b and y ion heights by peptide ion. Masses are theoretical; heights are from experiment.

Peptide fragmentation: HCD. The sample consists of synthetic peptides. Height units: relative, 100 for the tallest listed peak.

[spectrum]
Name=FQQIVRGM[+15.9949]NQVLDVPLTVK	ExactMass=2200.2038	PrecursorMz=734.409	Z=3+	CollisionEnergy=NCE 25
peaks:
276.13, 33 b2; 404.19, 11 b3; 517.28, 4 b4; 545.78, 2 b9++; 557.37, 13 y5
609.81, 28 b10++; 656.43, 10 y6; 659.34, 16 b11++; 715.88, 4 b12++; 771.46, 22 y7
772.45, 8 b6; 773.40, 4 b13++; 793.44, 11 y14++; 842.97, 22 y15++; 884.55, 43 y8
899.52, 25 y16++; 963.55, 100 y17++; 976.50, 2 b8; 983.61, 16 y9; 1090.55, 2 b9

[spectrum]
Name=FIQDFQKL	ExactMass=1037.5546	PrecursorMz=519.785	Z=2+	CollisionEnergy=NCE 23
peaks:
132.10, 4 y1; 260.20, 14 y2; 261.16, 46 b2; 388.26, 4 y3; 389.22, 12 b3
389.71, 16 y6++; 446.25, 7 y7++; 454.24, 6 b7++; 504.25, 5 b4; 535.32, 8 y4
650.35, 26 y5; 778.41, 100 y6; 891.49, 7 y7; 907.47, 3 b7

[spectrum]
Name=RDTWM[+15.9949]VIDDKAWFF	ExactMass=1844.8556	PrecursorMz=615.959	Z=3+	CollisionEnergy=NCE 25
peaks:
166.09, 100 y1; 280.13, 4 b4++; 313.15, 45 y2; 353.65, 90 b5++; 403.19, 25 b6++
459.73, 6 b7++; 521.26, 5 y8++; 559.26, 28 b4; 674.32, 26 b11++; 698.37, 6 y5
706.30, 78 b5; 767.36, 47 b12++; 805.37, 95 b6; 813.39, 13 y6; 840.90, 37 b13++
918.45, 33 b7; 928.42, 79 y7; 1033.48, 8 b8; 1041.50, 35 y8; 1140.57, 19 y9

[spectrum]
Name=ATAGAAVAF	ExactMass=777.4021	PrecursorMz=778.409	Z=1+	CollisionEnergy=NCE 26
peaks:
237.12, 9 y2; 301.15, 8 b4; 372.19, 32 b5; 407.23, 5 y4; 443.22, 96 b6
535.29, 3 y6; 542.29, 100 b7; 606.32, 4 y7; 613.33, 45 b8

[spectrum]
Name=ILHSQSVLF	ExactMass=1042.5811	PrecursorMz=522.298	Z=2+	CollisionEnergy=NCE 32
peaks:
166.09, 100 y1; 227.18, 9 b2; 279.17, 49 y2; 333.68, 4 b6++; 364.23, 25 b3
451.27, 13 b4; 579.32, 23 b5; 666.36, 51 b6; 765.43, 65 b7; 878.51, 19 b8

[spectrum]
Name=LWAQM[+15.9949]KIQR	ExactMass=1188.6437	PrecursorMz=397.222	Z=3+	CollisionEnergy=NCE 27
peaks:
175.12, 8 y1; 300.17, 11 b2; 303.18, 11 y2; 346.20, 7 y5++; 371.21, 1 b3
410.23, 7 y6++; 416.26, 16 y3; 445.75, 100 y7++; 538.79, 61 y8++; 544.36, 14 y4
691.39, 16 y5; 819.45, 5 y6; 890.49, 4 y7